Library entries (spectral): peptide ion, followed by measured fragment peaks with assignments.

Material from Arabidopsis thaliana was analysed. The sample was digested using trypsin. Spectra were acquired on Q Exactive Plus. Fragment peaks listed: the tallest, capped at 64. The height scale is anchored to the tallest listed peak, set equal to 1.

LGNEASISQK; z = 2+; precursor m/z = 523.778
72.474 = 0.06
74.061 = 0.08
84.045 = 0.05 imm. E-H2O
84.081 = 0.10 imm. K-NH3
86.097 = 1.00 imm. L/I
87.056 = 0.15 imm. N
88.040 = 0.04
92.017 = 0.03
101.071 = 0.04 imm. Q
102.055 = 0.05 imm. E
110.072 = 0.09
116.072 = 0.03
129.103 = 0.26 y1-H2O
130.086 = 0.06 y1-NH3
136.076 = 0.05
143.118 = 0.05 a2
147.113 = 0.17 y1
160.060 = 0.04
171.113 = 0.15 b2
172.071 = 0.04 int(GN)
173.128 = 0.03 int(SI-CO)
175.119 = 0.08
178.054 = 0.04
201.124 = 0.05 int(SI)
210.026 = 0.12
212.021 = 0.03
216.098 = 0.06 int(SQ)
217.082 = 0.07
226.118 = 0.03
240.135 = 0.04
244.092 = 0.09 int(NE)
257.161 = 0.03 a3
258.145 = 0.05 y2-NH3
269.107 = 0.05
285.155 = 0.08 b3
294.659 = 0.04
301.062 = 0.03
301.113 = 0.04 int(GNE)
312.119 = 0.04
355.124 = 0.04
362.203 = 0.21 y3
414.195 = 0.03 b4
421.696 = 0.03
440.214 = 0.03
471.766 = 0.03
475.287 = 0.08 y4
506.270 = 0.03
514.770 = 0.03 p-H2O 2+
562.321 = 0.20 y5
588.310 = 0.16
591.311 = 0.03
633.358 = 0.27 y6
691.357 = 0.06
717.351 = 0.04
762.399 = 0.09 y7
778.425 = 0.03
804.441 = 0.06
832.382 = 0.04
835.423 = 0.04
859.417 = 0.04 y8-NH3
876.444 = 0.10 y8
898.415 = 0.03
916.429 = 0.08 y9-NH3
933.461 = 0.24 y9
Chance of being right: 99%

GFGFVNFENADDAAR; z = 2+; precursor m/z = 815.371
120.081 = 0.83 imm. F
129.102 = 0.23
136.075 = 0.16
155.081 = 0.10
159.092 = 0.20
159.112 = 0.20
175.119 = 0.29 y1
177.102 = 0.30 a2
178.053 = 0.25
183.149 = 0.09
187.108 = 0.09
199.180 = 0.22
202.082 = 0.10
205.097 = 0.33 b2
210.025 = 0.73
211.143 = 0.10
214.119 = 0.09 int(VN)
227.175 = 0.14
262.118 = 0.46 b3
317.193 = 0.25 y3
326.171 = 0.10
340.185 = 0.12
342.202 = 0.09
355.068 = 0.11
361.187 = 0.09 int(FVN)
369.177 = 0.14
381.190 = 0.31 a4
409.186 = 0.16 b4
426.222 = 0.20
432.219 = 0.20 y4
480.260 = 0.14 a5
508.257 = 0.09 b5
547.247 = 0.10 y5
618.281 = 0.14 y6
732.326 = 0.33 y7
739.354 = 0.09
743.884 = 0.12
757.479 = 0.11
851.439 = 0.32
861.365 = 0.50 y8
869.447 = 0.16
889.483 = 0.14
903.490 = 0.10
928.514 = 0.14
929.524 = 0.25
978.491 = 0.11
982.526 = 0.21
983.541 = 0.11
988.545 = 0.13
999.557 = 0.10
1000.566 = 0.21
1001.564 = 0.33
1008.433 = 0.49 y9
1101.608 = 0.23
1105.460 = 0.16 y10-NH3
1122.478 = 1.00 y10
1128.622 = 0.11
1129.606 = 0.52
1181.549 = 0.18
1200.649 = 0.11
1216.656 = 0.13
1221.545 = 0.52 y11
1402.716 = 0.13
1425.649 = 0.10 y13
Chance of being right: 99%

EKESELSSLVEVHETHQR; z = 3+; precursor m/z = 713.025
147.113 = 0.12
159.091 = 0.51
159.112 = 0.30
171.112 = 0.09
175.118 = 0.26 y1
178.053 = 0.24
183.149 = 0.11
187.107 = 0.18
195.014 = 0.14
200.139 = 0.11
207.112 = 0.12
210.025 = 1.00
212.021 = 0.09
217.081 = 0.16
222.124 = 0.13
233.164 = 0.11
240.134 = 0.51 b2-H2O
258.145 = 0.16 b2
261.159 = 0.21
272.170 = 0.10
286.141 = 0.09
351.164 = 0.09
369.175 = 0.17 b3-H2O
387.186 = 0.12 b3
404.194 = 0.22 y6 2+
414.210 = 0.11
453.726 = 0.10 y7 2+
549.576 = 0.09
568.286 = 0.10
588.373 = 0.13
591.853 = 0.16
637.850 = 0.09
651.338 = 0.09
667.837 = 0.08 y11 2+
670.322 = 0.23 y5
678.350 = 0.09
687.442 = 0.22
707.005 = 0.10
711.359 = 0.16 y12 2+
758.412 = 0.11
759.399 = 0.13
767.900 = 0.21 y13 2+
799.907 = 0.09
807.383 = 0.40 y6
832.415 = 0.15 y14 2+
832.917 = 0.17 y14 2+ isotope
834.921 = 0.17
847.453 = 0.17
863.472 = 0.25
873.482 = 0.15
875.938 = 0.20 y15 2+
891.983 = 0.23
906.455 = 0.23 y7
919.424 = 0.10
940.456 = 0.34 y16 2+
960.503 = 0.30
985.020 = 0.17
1035.498 = 0.21 y8
1059.574 = 0.25
1085.649 = 0.11
1134.562 = 0.23 y9
1172.665 = 0.10
1273.714 = 0.20
1710.115 = 0.10
Chance of being right: 99%

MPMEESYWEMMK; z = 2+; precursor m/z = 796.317
110.072 = 0.21
120.081 = 0.92
129.102 = 0.72 y1-H2O
130.065 = 0.14
130.086 = 0.31 y1-NH3
134.993 = 0.16
136.076 = 0.36 imm. Y
147.113 = 0.52 y1
153.102 = 0.29
159.092 = 0.47 imm. W
159.113 = 0.77
169.134 = 0.11
175.119 = 0.22
178.054 = 0.31
183.150 = 0.17
187.108 = 0.29
187.144 = 0.51
189.087 = 0.13 int(ES-CO)
197.129 = 0.10
199.072 = 0.11 int(ES-H2O)
201.088 = 0.10
201.106 = 0.68 a2
201.123 = 0.11
202.082 = 0.14
210.025 = 1.00
211.009 = 0.12
215.139 = 0.20
217.082 = 0.14 int(ES)
228.134 = 0.09
229.100 = 0.48 b2
249.124 = 0.20
256.129 = 0.10
261.090 = 0.18 int(ME)
277.118 = 0.13
278.154 = 0.21 y2
316.129 = 0.11 int(WE)
358.141 = 0.36 int(PME)
360.141 = 0.35 b3
409.195 = 0.24 y3
438.251 = 0.10
487.185 = 0.17 int(PMEE)
538.237 = 0.26 y4
584.786 = 0.15
588.339 = 0.14
593.278 = 0.13
630.372 = 0.10
689.388 = 0.12
724.315 = 0.34 y5
730.805 = 0.47 y11 2+
852.933 = 0.11
875.499 = 0.15
887.389 = 0.22 y6
919.491 = 0.13
931.432 = 0.28
932.422 = 0.10
974.412 = 0.31 y7
1103.457 = 0.35 y8
1104.447 = 0.11
1134.611 = 0.12
1169.549 = 0.11
1183.422 = 0.13
1232.494 = 0.53 y9
1363.532 = 0.43 y10
1460.600 = 0.20 y11
Chance of being right: 99%